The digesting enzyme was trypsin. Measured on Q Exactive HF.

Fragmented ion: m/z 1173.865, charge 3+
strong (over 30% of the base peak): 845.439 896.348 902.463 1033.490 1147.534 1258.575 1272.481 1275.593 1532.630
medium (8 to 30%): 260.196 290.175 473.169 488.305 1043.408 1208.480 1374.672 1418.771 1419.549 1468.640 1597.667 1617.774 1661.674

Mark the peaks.
260.196 [y_2 +LK], 488.305 [y_4 +DI], 845.439 [y_7 +PME], 902.463 [y_8 +G], 1033.490 [y_9 +M], 1147.534 [y_10 +N], 1275.593 [y_11 +Q], 1374.672 [y_12 +V], 1617.774 [y_14 +DQ], 896.348 [b_7], 1043.408 [b_8 +F], 1272.481 [b_10 +ND], 1419.549 [b_11 +F], 1532.630 [b_12 +I], 1661.674 [b_13 +E], 1258.575 [y_11-NH3], 1208.480 [b_10-CH4SO], 1468.640 [b_12-CH4SO], 1597.667 [b_13-CH4SO], 473.169 [int(PMED)]

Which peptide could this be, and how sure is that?
* M(ox)RENSFDFNDFIEQLDQVQNMGPMEDILK (99%)

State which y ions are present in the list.
y2, y4, y7, y8, y9, y10, y11, y12 and y14.

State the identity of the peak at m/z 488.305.
Peak at m/z 488.305, assigned y_4: the last 4 residues (DILK), charge 1+.

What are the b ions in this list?
b7, b8, b10, b11, b12 and b13.